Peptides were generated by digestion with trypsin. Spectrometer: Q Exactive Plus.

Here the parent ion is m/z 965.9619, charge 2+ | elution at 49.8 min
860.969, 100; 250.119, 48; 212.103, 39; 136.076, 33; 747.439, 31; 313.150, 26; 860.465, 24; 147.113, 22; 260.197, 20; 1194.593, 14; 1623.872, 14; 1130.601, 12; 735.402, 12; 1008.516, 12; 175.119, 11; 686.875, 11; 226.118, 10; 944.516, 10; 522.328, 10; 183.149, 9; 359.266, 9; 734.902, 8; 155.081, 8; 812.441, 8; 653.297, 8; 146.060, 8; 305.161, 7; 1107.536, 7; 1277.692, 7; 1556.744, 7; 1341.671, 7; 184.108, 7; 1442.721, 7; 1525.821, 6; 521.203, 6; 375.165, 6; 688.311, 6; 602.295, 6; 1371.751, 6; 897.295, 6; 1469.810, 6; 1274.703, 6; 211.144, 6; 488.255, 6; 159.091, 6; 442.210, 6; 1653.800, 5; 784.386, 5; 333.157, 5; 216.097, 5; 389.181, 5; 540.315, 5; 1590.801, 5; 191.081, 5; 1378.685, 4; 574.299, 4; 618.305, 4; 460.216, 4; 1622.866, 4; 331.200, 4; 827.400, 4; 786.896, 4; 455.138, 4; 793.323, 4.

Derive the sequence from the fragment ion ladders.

The precursor appears at m/z 965.9619 with charge 2+; its neutral mass is 1929.909 Da.

Reading the y ions from the C-terminus, with water plus a proton (19.018) as the start:
y1 147.113: +128.095 = K
y2 260.197: +113.084 = L/I
y3 359.266: +99.069 = V
y4 522.328: +163.062 = Y
y6 747.439: +225.111 = a mass that would fit P + Q
y8 1008.516: +261.077 = a mass that would fit C(+57.02) + T, or M(+15.99) + N
y9 1194.593: +186.077 = W
y10 1341.671: +147.078 = F
y11 1442.721: +101.050 = T
y12 1556.744: +114.023 = N
y13 1653.800: +97.056 = P
Spacing between the final y ion and MH+: 277.12 = a mass that would fit N + Y

From these steps alone: (277.12 Da)PNTFW(261.077 Da)(225.111 Da)YVLK. I and L are not distinguished.

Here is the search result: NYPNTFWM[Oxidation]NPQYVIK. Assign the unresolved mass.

277.12 = NY (calculated 277.106)
261.077 = M[Oxidation]N (calculated 261.078)
225.111 = PQ (calculated 225.111)
Total: 1929.908 Da calculated, 1929.909 Da from the precursor.

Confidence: confident, 99%
Interpreted peaks:
- imm(Y), 136.076
- y1, 147.113
- imm(W), 159.091
- a2, 250.119
- y2, 260.197
- int PNT, 313.150
- y3, 359.266
- b3, 375.165
- int PQY, 389.181
- int PNTF, 460.216
- y4, 522.328
- y6, 747.439
- y13 2+, 827.400
- y8-CH4SO, 944.516
- y8, 1008.516
- y9-CH4SO, 1130.601
- y9, 1194.593
- y10, 1341.671
- y11, 1442.721
- y12, 1556.744
- y13, 1653.800